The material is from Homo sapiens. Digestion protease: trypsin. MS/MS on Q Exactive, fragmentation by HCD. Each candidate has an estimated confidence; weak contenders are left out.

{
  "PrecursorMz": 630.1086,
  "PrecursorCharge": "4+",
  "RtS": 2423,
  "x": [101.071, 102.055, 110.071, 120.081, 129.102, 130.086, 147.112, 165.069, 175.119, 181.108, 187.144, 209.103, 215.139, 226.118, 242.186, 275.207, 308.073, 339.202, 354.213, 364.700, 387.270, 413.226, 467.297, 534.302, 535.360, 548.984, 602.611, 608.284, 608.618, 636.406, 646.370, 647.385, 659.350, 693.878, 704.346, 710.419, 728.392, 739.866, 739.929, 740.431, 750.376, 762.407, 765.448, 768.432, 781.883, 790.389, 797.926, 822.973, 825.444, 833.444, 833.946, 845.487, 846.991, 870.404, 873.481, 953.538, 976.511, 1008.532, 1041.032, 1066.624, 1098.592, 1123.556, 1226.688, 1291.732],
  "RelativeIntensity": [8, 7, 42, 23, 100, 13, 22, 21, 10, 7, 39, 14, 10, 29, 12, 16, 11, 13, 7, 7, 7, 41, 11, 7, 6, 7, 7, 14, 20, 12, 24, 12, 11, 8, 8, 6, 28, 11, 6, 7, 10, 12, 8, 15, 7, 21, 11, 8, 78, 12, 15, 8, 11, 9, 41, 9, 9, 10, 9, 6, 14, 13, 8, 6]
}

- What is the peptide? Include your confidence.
  TLYRIPEPQKPQLKPPEDIVR
Certainty: almost certain
Alternative assignments: none found

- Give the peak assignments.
  101.071 (Imm-Q), 102.055 (Imm-E), 175.119 (y1), 187.144 (a2), 215.139 (b2), 339.202 (PQL internal), 354.213 (PQK internal), 364.700 (y6²⁺), 387.270 (y3), 413.226 (y7²⁺), 467.297 (KPQL internal), 534.302 (b4), 548.984 (y14³⁺), 646.370 (y11²⁺), 647.385 (b5), 710.419 (y12²⁺), 728.392 (y6), 765.448 (y13-H2O²⁺), 768.432 (y19³⁺), 822.973 (y14²⁺), 825.444 (y7), 845.487 (a7), 846.991 (b14²⁺), 873.481 (b7), 953.538 (y8), 1066.624 (y9), 1098.592 (b9), 1226.688 (b10), 1291.732 (y11)

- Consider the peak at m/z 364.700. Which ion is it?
  m/z 364.700 is due to y6²⁺, that is, the last 6 residues (PEDIVR), charge 2+.

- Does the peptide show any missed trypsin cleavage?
  The number of missed sites is 1: after R4.

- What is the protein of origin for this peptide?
  Tight junction protein 1 (TJP1, Q07157), residues 1322 to 1342.